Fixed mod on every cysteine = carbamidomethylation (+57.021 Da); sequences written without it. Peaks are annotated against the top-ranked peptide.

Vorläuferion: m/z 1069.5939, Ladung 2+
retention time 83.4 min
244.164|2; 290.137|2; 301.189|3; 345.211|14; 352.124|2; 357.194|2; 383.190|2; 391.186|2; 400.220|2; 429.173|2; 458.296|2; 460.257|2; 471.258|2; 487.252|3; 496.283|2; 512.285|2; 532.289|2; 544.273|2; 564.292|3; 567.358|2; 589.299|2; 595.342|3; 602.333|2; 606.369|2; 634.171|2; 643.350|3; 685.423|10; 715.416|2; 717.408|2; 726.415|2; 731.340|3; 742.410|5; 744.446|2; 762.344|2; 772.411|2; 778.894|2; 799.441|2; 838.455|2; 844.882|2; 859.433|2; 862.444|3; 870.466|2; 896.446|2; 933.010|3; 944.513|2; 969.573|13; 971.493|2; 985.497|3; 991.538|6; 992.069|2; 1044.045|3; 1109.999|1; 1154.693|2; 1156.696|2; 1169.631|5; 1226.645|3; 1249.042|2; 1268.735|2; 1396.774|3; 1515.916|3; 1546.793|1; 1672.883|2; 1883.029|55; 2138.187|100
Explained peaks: 244.16 is y2 +PK, 345.21 is y3 +T, 458.30 is y4 +I, 685.42 is y6 +NL, 969.57 is y10, 1268.74 is y13 +DAL, 1396.77 is y15 +GA, 1672.88 is y17 +EF, 1883.03 is y19 +PI, 991.54 is y20 2+ +V, 595.34 is b6, 742.41 is b7 +F, 799.44 is b8 +G, 870.47 is b9 +A, 985.50 is b10 +D, 1169.63 is b12 +AL, 1226.65 is b13 +G, 933.01 is y19-H2O 2+, 2138.19 is precursor, 487.25 is int PIEF, 544.27 is int PIEFG
Putative peptide: GVVPIEFGADALGGAVNLITPK, very high
Formula: C98H160N24O29
Monoisotopic mass: 2137.1783 Da
Matched intensity: 73%
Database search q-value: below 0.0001

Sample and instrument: This one is from Flavobacterium johnsoniae. Conditions of this sample: medium: CYE medium. For digestion, trypsin was used. Instrument | timsTOF Pro.